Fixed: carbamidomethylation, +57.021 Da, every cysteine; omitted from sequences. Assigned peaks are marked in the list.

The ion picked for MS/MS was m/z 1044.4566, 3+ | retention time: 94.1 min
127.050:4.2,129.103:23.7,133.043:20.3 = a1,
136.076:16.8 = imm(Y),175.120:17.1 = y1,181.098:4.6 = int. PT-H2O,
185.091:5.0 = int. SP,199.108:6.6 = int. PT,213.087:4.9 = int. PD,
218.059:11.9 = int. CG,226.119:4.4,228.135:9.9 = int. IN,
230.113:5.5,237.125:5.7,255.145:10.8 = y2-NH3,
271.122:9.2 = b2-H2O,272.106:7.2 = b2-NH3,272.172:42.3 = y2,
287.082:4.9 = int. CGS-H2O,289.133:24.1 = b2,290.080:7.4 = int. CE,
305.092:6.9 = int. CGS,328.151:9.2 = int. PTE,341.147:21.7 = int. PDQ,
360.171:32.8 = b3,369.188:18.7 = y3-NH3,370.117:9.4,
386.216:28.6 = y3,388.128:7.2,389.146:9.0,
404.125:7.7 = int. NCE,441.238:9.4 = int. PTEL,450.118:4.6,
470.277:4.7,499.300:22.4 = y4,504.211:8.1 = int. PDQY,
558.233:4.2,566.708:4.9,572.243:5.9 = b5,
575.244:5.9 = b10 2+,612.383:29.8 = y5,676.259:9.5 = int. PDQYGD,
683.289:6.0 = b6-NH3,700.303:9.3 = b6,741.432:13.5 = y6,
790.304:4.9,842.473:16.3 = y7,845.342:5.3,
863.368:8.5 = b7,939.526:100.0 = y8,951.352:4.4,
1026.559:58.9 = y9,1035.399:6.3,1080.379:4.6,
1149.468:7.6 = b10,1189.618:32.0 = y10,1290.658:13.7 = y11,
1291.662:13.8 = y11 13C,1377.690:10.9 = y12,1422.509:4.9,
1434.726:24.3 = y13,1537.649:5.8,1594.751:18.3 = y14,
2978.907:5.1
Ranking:
  CKAPDQYGDNCEVCGSTYSPTELINPR (0.98)
Elemental formula: C129H199N37O48S3
Intensity explained: 85%
Protein match: Methionine--tRNA ligase (metG, B4ESY6)
Organism: Proteus mirabilis
Neutral mass: 3130.348 Da
Stretches of unproven order: C1-K2, P4-D5, G8-N10, C11-V13

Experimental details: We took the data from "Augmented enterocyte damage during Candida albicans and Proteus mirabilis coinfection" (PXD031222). The study covers Candida albicans and Proteus mirabilis HI4320. The sample: strain: HI4320; medium: KBM cell culture medium; treatment: none (unconditioned medium); time: 5 h. Digestion: trypsin. The peptides were measured on Q Exactive HF.